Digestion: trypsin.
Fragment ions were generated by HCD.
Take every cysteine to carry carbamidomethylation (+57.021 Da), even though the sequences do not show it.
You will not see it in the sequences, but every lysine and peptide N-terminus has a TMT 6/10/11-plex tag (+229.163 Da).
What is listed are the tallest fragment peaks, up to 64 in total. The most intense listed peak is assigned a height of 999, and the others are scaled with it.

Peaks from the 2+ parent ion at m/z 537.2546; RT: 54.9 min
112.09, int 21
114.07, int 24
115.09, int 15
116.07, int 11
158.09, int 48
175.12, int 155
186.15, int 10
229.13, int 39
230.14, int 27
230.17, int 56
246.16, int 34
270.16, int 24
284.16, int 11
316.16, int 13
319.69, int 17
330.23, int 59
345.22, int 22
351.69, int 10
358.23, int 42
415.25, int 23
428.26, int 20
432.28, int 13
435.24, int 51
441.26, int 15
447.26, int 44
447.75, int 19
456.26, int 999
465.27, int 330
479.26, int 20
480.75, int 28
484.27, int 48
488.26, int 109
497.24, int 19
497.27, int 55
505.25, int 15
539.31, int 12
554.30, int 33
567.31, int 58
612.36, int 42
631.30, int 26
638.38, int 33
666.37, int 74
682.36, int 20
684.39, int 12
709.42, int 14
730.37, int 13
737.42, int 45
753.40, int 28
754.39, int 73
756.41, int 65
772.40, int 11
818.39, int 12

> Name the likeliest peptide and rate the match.
QGS[Phospho]M[Oxidation]VAR [very strong]

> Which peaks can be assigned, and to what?
175.12 [y1], 488.26 [parent-H3PO4++], 330.23 [a1], 230.17 [whole tag], 484.27 [b3-H3PO4], 158.09 [y1-NH3], 358.23 [b1], 229.13 [y2-NH3], 246.16 [y2], 631.30 [b4-H3PO4], 415.25 [b2], 345.22 [y3], 112.09 [Imm-R-NH3], 428.26 [y4-CH4SO], 505.25 [parent-CH4SO++], 730.37 [b5-H3PO4]